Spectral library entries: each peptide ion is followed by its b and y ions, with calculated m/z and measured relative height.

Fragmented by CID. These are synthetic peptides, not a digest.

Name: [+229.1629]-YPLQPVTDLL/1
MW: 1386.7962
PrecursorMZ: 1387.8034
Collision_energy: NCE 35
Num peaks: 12
393.234 5 b(1)+
490.286 2 b(2)+
603.370 14 b(3)+
657.382 17 y(6)+
731.429 82 b(4)+
785.440 3 y(7)+
828.482 4 b(5)+
927.550 24 b(6)+
995.577 40 y(9)+
1028.598 13 b(7)+
1143.625 100 b(8)+
1256.709 58 b(9)+

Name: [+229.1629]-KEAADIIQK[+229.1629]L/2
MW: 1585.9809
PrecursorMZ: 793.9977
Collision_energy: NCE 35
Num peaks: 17
429.250 1 b(6)++
487.308 27 b(2)+
489.360 22 y(2)+
558.345 8 b(3)+
617.418 27 y(3)+
629.382 10 b(4)+
728.450 62 b(9)++
730.502 26 y(4)+
744.409 100 b(5)+
843.586 74 y(5)+
857.493 23 b(6)+
958.613 13 y(6)+
970.577 27 b(7)+
1029.651 10 y(7)+
1098.636 22 b(8)+
1100.688 25 y(8)+
1229.730 2 y(9)+

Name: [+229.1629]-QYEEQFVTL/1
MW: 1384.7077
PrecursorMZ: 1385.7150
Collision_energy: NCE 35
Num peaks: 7
521.292 3 b(2)+
650.335 11 b(3)+
779.377 16 b(4)+
907.436 34 b(5)+
1054.504 68 b(6)+
1153.573 100 b(7)+
1254.620 37 b(8)+

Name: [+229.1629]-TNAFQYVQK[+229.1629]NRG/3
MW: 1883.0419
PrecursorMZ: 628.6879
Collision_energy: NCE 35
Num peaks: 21
331.218 7 b(1)+
346.183 7 y(3)+
416.254 14 y(5)++
445.261 21 b(2)+
465.788 21 y(6)++
516.298 86 b(3)+
547.319 29 y(7)++
611.349 21 y(8)++
663.366 50 b(4)+
684.883 21 y(9)++
703.441 14 y(4)+
720.401 36 y(10)++
769.940 43 b(9)++
777.423 86 y(11)++
791.425 100 b(5)+
826.962 21 b(10)++
831.500 36 y(5)+
930.568 21 y(6)+
954.488 43 b(6)+
1053.557 14 b(7)+
1093.632 14 y(7)+

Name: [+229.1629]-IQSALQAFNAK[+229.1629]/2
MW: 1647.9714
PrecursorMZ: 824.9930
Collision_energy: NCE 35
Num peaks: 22
343.254 47 b(1)+
376.276 47 y(1)+
447.313 37 y(2)+
471.313 56 b(2)+
510.806 1 y(7)++
558.345 46 b(3)+
561.356 57 y(3)+
629.382 88 b(4)+
653.869 1 y(10)++
708.424 78 y(4)+
742.466 81 b(5)+
779.461 100 y(5)+
870.525 91 b(6)+
907.520 71 y(6)+
941.562 65 b(7)+
1020.604 69 y(7)+
1088.630 37 b(8)+
1091.641 37 y(8)+
1178.673 63 y(9)+
1202.673 33 b(9)+
1273.710 32 b(10)+
1306.732 65 y(10)+

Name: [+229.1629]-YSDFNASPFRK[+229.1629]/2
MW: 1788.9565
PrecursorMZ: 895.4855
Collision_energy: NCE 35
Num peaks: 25
376.276 20 y(1)+
393.234 11 b(1)+
467.787 1 y(6)++
480.266 5 b(2)+
524.809 2 y(7)++
532.377 2 y(2)+
595.292 97 b(3)+
598.343 100 y(8)++
655.856 5 y(9)++
679.445 2 y(3)+
699.372 7 y(10)++
707.851 11 b(10)++
742.361 6 b(4)+
776.498 21 y(4)+
856.404 27 b(5)+
863.530 34 y(5)+
927.441 12 b(6)+
934.567 13 y(6)+
1014.473 15 b(7)+
1048.610 7 y(7)+
1195.678 94 y(8)+
1258.594 2 b(9)+
1310.705 7 y(9)+
1397.737 19 y(10)+
1414.695 14 b(10)+

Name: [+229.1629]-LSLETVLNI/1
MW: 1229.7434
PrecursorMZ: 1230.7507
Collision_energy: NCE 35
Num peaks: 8
430.286 6 b(2)+
543.370 7 b(3)+
672.413 27 b(4)+
773.461 44 b(5)+
872.529 85 b(6)+
888.504 1 y(8)+
985.613 91 b(7)+
1099.656 100 b(8)+

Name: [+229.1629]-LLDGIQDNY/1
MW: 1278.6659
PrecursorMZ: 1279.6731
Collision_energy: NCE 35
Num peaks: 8
456.338 9 b(2)+
571.365 89 b(3)+
628.387 19 b(4)+
741.471 28 b(5)+
869.529 23 b(6)+
937.426 3 y(8)+
984.556 100 b(7)+
1098.599 30 b(8)+

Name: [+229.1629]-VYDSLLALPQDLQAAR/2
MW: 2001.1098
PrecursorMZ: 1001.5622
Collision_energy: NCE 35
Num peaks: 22
329.239 7 b(1)+
445.252 2 y(4)+
492.302 7 b(2)+
558.336 40 y(5)+
607.329 65 b(3)+
673.363 4 y(6)+
694.361 19 b(4)+
801.421 2 y(7)+
807.445 34 b(5)+
898.474 100 y(8)+
920.529 55 b(6)+
991.566 37 b(7)+
1011.558 24 y(9)+
1082.595 42 y(10)+
1104.650 62 b(8)+
1195.679 26 y(11)+
1308.763 6 y(12)+
1395.795 53 y(13)+
1444.788 11 b(11)+
1510.822 7 y(14)+
1673.886 14 y(15)+
1828.005 2 b(15)+